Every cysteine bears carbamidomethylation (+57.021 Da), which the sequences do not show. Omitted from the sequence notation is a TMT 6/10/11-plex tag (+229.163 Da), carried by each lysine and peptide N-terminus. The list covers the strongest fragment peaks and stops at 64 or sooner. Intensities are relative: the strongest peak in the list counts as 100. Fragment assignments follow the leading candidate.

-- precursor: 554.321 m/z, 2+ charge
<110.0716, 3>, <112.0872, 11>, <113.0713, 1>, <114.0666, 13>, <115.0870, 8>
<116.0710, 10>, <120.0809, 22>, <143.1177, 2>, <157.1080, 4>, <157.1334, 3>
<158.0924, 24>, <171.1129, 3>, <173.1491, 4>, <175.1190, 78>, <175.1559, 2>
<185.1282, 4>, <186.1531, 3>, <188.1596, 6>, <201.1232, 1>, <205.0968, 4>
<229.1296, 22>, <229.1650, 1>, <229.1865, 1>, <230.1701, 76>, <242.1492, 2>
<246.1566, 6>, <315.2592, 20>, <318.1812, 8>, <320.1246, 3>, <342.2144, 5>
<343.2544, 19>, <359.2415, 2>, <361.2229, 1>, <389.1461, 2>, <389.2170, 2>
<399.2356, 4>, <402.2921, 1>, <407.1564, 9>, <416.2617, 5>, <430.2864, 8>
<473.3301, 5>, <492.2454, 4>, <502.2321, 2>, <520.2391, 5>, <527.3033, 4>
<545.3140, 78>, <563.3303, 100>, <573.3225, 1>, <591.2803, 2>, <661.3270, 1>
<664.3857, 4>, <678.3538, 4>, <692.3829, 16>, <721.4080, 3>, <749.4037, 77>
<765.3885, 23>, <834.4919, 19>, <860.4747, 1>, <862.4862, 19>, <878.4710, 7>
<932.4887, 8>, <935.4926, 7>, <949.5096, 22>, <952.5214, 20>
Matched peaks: 563.3303 y5+ | 545.3140 b3+ | 175.1190 y1+ | 749.4037 b5+ | 230.1701 intact tag | 158.0924 y1-NH3+ | 765.3885 y7+ | 229.1296 y2-NH3+ | 120.0809 imm F | 315.2592 a1+ | 343.2544 b1+ | 862.4862 b6+ | 834.4919 a6+ | 692.3829 b4+ | 112.0872 imm R-NH3 | 407.1564 int. SDFG | 430.2864 b2+ | 318.1812 int. FGL | 246.1566 y2+ | 416.2617 y4+ | 342.2144 y3-NH3+ | 399.2356 y4-NH3+ | 678.3538 y6+ | 157.1080 y1-H2O+ | 185.1282 int. LA | 205.0968 int. FG | 527.3033 b3-H2O+ | 664.3857 a4+ | 157.1334 int. LA-CO | 320.1246 int. DFG | 171.1129 int. GL | 721.4080 a5+ | 389.2170 int. FGLA | 242.1492 int. GLA | 359.2415 y3+ | 143.1177 int. GL-CO | 661.3270 y6-NH3+ | 402.2921 a2+
Ranked matches:
- ISDFGLAR	very high
Modifications: only the fixed ones; Chemical formula: C47[13C]4H83N12[15N]O14; Monoisotopic mass: 1106.6287 Da; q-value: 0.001; Neutral mass: 1106.627 Da; Order not fixed by the main ion series: none

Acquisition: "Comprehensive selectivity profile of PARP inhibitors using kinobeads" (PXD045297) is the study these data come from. Source organism: Homo sapiens. Recorded for this sample: material: lysate mix of HEK293, K-562, HepG2 cells and placenta; method: kinobeads pull-down, TMT labelled. Enzymatic digestion was performed using trypsin.